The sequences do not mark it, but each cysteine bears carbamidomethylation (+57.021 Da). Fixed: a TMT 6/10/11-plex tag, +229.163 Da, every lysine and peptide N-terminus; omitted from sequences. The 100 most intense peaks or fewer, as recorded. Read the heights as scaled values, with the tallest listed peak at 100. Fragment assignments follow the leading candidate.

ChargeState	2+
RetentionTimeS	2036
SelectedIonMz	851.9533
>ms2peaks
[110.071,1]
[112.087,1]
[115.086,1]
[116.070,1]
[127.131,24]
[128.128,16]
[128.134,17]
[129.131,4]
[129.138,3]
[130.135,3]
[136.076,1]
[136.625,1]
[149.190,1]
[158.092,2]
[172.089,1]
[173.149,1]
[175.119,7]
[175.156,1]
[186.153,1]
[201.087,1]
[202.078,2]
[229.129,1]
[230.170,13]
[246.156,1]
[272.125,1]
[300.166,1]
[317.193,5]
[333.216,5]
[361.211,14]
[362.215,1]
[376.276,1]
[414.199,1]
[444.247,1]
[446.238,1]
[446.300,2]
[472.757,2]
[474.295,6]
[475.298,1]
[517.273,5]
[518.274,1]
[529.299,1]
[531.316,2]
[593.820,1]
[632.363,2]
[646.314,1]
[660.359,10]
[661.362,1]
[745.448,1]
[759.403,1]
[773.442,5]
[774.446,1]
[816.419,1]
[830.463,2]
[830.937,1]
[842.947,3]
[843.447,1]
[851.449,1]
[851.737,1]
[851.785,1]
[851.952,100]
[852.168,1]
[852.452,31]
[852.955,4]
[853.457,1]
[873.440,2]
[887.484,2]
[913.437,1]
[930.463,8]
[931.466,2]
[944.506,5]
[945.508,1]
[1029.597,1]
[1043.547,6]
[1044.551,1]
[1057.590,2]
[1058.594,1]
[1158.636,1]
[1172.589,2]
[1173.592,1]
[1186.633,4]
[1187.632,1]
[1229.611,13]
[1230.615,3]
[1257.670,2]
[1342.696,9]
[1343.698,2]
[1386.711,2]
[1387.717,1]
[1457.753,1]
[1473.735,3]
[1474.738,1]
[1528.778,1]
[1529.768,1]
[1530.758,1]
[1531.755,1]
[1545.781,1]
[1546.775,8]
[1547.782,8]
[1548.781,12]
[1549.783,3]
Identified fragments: 112.087 (R-NH3 immonium), 127.131 (reporter ion), 128.128 (reporter ion), 128.134 (reporter ion), 129.131 (reporter ion), 129.138 (reporter ion), 130.135 (reporter ion), 158.092 (y1-NH3+), 175.119 (y1+), 201.087 (internal EA), 229.129 (y2-NH3+), 230.170 (whole tag), 246.156 (y2+), 272.125 (internal AEA), 300.166 (y3-NH3+), 317.193 (y3+), 333.216 (a1+), 361.211 (b1+), 362.215 (b1+ iso1), 446.238 (y4+), 446.300 (a2+), 474.295 (b2+), 475.298 (b2+ iso1), 517.273 (y5+), 518.274 (y5+ iso1), 531.316 (b3+), 632.363 (a4+), 646.314 (y6+), 660.359 (b4+), 661.362 (b4+ iso1), 745.448 (a5+), 759.403 (y7+), 773.442 (b5+), 774.446 (b5+ iso1), 816.419 (y8+), 830.463 (b6+), 842.947 (prec-H2O++), 843.447 (prec-H2O++ iso1), 851.952 (prec++), 852.452 (prec++ iso1), 852.955 (prec++ iso2), 853.457 (prec++ iso3), 873.440 (y9+), 887.484 (b7+), 913.437 (y10-NH3+), 930.463 (y10+), 931.466 (y10+ iso1), 944.506 (b8+), 945.508 (b8+ iso1), 1029.597 (a9+), 1043.547 (y11+), 1044.551 (y11+ iso1), 1057.590 (b9+), 1058.594 (b9+ iso1), 1158.636 (a10+), 1172.589 (y12+), 1173.592 (y12+ iso1), 1186.633 (b10+), 1187.632 (b10+ iso1), 1229.611 (y13+), 1230.615 (y13+ iso1), 1257.670 (b11+), 1342.696 (y14+), 1343.698 (y14+ iso1), 1386.711 (b12+), 1387.717 (b12+ iso1), 1457.753 (b13+), 1528.778 (b14+), 1529.768 (b14+ iso1)
Ranking:
1. MIGEIGGGLEAEAAR | 99%
Theoretical neutral mass: 1701.8923 Da; Precursor error: -0.1 ppm; Explained intensity: 87%; Backbone bonds with an ion: 14 of 14; Measured neutral mass: 1701.892 Da; Order not fixed by the main ion series: none

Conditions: Sample organism: Chryseobacterium sp. P567. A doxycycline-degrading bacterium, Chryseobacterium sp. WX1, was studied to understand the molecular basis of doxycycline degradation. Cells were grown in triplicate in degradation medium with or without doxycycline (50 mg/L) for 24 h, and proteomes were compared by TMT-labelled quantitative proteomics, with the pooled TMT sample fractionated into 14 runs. Proteins were subjected to digestion with trypsin. For these measurements the instrument was Orbitrap Exploris 480 and fragmentation was done by HCD.